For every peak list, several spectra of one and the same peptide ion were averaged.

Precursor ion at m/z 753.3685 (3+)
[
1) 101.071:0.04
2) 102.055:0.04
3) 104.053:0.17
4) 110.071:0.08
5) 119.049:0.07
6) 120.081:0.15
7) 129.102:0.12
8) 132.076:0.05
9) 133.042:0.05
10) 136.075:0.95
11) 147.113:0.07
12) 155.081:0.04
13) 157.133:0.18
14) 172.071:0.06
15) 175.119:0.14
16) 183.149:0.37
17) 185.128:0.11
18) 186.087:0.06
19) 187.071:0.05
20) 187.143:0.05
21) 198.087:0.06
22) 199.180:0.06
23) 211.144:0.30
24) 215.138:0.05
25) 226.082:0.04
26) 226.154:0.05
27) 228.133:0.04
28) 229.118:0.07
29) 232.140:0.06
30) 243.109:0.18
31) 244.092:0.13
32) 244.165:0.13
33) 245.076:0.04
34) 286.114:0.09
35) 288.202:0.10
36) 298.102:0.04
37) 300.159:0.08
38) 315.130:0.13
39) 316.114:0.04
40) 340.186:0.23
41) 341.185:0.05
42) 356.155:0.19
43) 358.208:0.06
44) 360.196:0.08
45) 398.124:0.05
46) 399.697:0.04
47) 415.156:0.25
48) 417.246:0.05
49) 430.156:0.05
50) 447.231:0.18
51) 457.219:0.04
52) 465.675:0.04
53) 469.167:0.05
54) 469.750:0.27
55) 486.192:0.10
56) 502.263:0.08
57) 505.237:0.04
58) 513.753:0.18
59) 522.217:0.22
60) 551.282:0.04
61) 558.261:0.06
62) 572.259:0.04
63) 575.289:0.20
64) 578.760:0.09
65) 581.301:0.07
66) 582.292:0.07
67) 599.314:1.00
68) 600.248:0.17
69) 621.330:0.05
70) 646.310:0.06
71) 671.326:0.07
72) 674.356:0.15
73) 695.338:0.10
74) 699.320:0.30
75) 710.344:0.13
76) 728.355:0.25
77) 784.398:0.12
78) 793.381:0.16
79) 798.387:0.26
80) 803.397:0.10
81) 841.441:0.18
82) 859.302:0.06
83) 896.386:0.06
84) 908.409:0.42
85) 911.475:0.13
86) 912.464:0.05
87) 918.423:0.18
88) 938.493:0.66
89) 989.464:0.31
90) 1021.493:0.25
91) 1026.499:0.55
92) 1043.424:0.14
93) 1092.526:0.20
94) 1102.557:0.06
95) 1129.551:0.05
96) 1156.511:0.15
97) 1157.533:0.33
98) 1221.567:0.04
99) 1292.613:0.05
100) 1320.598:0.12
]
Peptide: (+57.02)-GQYGHVVIDMYPLEPGSNPK (75%); GQYGH(+57.02)VVIDMYPLEPGSNPK (25%)
The peaks do not settle the modification site.
From protein: Elongation factor G (fusA, P0A6M8); Location: 513-532
Ion assignments (top candidate): 147.113 is y1 | 244.165 is y2 | 358.208 is y3 | 502.263 is y5 | 599.314 is y6 | 300.159 is y6²⁺ | 728.355 is y7 | 841.441 is y8 | 938.493 is y9 | 469.750 is y9²⁺ | 551.282 is y10²⁺ | 243.109 is b2 | 600.248 is b5 | 699.320 is b6 | 798.387 is b7 | 399.697 is b7²⁺ | 911.475 is b8 | 1026.499 is b9 | 513.753 is b9²⁺ | 1157.533 is b10 | 1320.598 is b11 | 129.102 is y1-H2O | 226.154 is y2-H2O | 341.185 is y3-NH3 | 581.301 is y6-H2O | 582.292 is y6-NH3 | 710.344 is y7-H2O | 226.082 is b2-NH3 | 447.231 is b8-H2O²⁺ | 505.237 is b9-NH3²⁺ | 572.259 is a5 | 671.326 is a6 | 1292.613 is a11 | 1129.551 is precursor²⁺ | 155.081 is internal PG | 183.149 is internal PL-CO | 211.144 is internal PL | 229.118 is internal ID | 340.186 is internal PLE | 356.155 is internal PGSN | 457.219 is internal YGHV | 101.071 is immonium Q | 102.055 is immonium E | 104.053 is immonium M | 110.071 is immonium H | 136.075 is immonium Y | 912.464 is b8 iso1

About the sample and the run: Organism: Escherichia coli. Acquired with HCD fragmentation.